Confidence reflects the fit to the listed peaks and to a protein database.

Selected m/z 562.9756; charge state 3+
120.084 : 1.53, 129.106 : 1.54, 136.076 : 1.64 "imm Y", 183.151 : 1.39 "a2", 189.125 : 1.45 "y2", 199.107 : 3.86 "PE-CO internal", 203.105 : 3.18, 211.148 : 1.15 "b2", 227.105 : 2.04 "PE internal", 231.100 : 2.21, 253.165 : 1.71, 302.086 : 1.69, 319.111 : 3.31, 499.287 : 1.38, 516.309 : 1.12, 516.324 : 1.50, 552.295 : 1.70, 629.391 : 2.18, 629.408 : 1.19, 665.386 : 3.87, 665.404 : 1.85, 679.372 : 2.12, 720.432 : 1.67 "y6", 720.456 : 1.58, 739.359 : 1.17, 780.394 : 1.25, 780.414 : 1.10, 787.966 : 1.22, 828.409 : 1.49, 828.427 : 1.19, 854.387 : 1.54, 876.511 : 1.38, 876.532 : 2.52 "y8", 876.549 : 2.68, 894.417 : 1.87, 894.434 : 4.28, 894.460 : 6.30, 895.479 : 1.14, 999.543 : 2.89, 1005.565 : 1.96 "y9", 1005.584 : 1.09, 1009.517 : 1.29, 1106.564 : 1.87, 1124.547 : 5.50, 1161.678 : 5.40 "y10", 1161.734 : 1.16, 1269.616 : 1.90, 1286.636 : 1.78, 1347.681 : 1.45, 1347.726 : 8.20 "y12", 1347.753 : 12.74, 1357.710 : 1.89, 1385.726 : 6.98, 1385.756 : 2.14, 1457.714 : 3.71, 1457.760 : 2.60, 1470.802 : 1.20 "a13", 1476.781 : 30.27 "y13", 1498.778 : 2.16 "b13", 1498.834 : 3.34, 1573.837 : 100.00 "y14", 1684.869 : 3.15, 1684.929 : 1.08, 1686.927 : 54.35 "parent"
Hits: {"IPEADREGVIRYVIG": "secure"}
PTMs: none; Formula: C75H123N21O23; Matched intensity: 65%; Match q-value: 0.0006; From protein: Integrin alpha-M (ITGAM, P11215); Neutral mass: 1685.905 Da; Order not shown by the fragments: A4-D5, G8-V9, I10-V13, I14-G15

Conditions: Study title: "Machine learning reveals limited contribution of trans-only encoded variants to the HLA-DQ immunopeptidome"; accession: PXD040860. This one is from Homo sapiens. HLA-DQ-bound peptides were purified with an HLA-DQ-specific antibody from 16 HLA-homozygous B lymphoblastoid cell lines covering 14 frequent HLA-DQ molecules. The data were used to train and evaluate a peptide presentation predictor and to test whether trans-only HLA-DQ alpha/beta variants contribute to the HLA-DQ immunopeptidome. Each cell line's eluate was fractionated by reversed-phase HPLC, and each fraction was run separately. Sample details: run type: fraction series; strain: IHW09090; material: HLA-homozygous B lymphoblastoid cells; medium: RPMI with 15% fetal bovine serum and sodium pyruvate; extract: HLA-DQ-bound peptides (SPVL3 antibody affinity eluate); fraction: RP-HPLC fraction 23. Undigested sample; no protease applied. The instrument in this experiment was TripleTOF 5600.